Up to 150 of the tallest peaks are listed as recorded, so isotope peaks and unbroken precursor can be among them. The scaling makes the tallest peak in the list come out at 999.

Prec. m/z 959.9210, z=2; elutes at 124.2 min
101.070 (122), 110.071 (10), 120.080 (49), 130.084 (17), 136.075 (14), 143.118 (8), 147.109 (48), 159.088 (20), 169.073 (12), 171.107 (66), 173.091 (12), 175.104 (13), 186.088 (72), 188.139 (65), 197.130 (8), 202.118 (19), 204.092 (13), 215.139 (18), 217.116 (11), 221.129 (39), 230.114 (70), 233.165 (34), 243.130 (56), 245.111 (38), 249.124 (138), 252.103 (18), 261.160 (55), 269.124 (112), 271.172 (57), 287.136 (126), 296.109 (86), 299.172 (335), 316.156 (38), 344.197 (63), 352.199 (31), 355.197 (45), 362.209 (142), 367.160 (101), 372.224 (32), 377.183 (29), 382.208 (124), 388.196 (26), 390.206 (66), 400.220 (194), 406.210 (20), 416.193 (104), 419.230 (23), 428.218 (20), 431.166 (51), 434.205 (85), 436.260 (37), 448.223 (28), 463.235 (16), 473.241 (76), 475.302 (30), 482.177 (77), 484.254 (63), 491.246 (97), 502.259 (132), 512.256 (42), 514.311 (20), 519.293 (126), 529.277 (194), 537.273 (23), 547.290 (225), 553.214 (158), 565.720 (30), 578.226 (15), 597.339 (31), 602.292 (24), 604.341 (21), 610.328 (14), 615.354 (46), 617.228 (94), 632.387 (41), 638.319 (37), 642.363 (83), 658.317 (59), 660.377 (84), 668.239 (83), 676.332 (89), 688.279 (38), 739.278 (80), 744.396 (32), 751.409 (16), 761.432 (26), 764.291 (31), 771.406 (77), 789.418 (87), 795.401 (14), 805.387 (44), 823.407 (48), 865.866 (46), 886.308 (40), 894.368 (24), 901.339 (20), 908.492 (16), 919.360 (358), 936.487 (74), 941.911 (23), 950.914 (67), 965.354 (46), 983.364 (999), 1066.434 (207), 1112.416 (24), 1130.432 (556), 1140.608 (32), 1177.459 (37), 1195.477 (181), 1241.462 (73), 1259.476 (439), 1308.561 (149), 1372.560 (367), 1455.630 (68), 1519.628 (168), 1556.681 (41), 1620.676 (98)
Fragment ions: 983.364 [y9+] | 1130.432 [y10+] | 1259.476 [y11+] | 1372.560 [y12+] | 919.360 [y9-CH4SO+] | 299.172 [b3+] | 547.290 [b5+] | 1066.434 [y10-CH4SO+] | 400.220 [b4+] | 529.277 [b5-H2O+] | 1195.477 [y11-CH4SO+] | 1519.628 [y13+] | 553.214 [y5+] | 1308.561 [y12-CH4SO+] | 362.209 [int TFL] | 249.124 [int TF] | 287.136 [int GQT] | 519.293 [a5+] | 382.208 [b4-H2O+] | 101.070 [immonium Q] | 269.124 [int GQT-H2O] | 1620.676 [y14+] | 617.228 [int PM(+15.99)ADAD] | 789.418 [b7+] | 296.109 [y2+] | 434.205 [int GQTF] | 660.377 [b6+] | 642.363 [b6-H2O+] | 668.239 [y6+] | 739.278 [y7+] | 771.406 [b7-H2O+] | 482.177 [y4+] | 936.487 [b8+] | 1241.462 [y11-H2O+] | 186.088 [int GQ] | 230.114 [int QT] | 1455.630 [y13-CH4SO+] | 950.914 [prec-H2O++] | 390.206 [int FLE] | 344.197 [int TFL-H2O] | 261.160 [int FL] | 120.080 [immonium F] | 965.354 [y9-H2O+] | 865.866 [y15-H2O++] | 1556.681 [y14-CH4SO+] | 886.308 [y8+] | 221.129 [int TF-CO] | 233.165 [int FL-CO] | 372.224 [a4+] | 565.720 [y10++] | 377.183 [int QTF] | 1112.416 [y10-H2O+] | 894.368 [y16-H2O++] | 537.273 [int FLEF] | 202.118 [int QT-CO] | 908.492 [a8+] | 143.118 [a2+]
Hits: {"IGQTFLEFPM(+15.99)ADADAC(+45.99)K": "high"}
From protein: ML domain-containing protein (HPBE_LOCUS19317, A0A183GB67)
Protein positions: 86-102
Observed mass: 1917.827 Da
Order taken from the database: I1-Q3, D14-A15, C16-K17

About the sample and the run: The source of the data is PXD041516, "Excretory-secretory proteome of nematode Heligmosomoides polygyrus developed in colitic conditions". The sample was taken from Heligmosomoides polygyrus bakeri. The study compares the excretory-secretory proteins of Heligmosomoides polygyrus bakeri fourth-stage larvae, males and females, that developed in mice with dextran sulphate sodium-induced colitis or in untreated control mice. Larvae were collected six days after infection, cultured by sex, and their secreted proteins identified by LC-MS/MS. Recorded for this sample: material: excretory-secretory products; time: L4 stage (6 days post infection). The digest was prepared with trypsin. The spectra were recorded on LTQ Orbitrap Elite.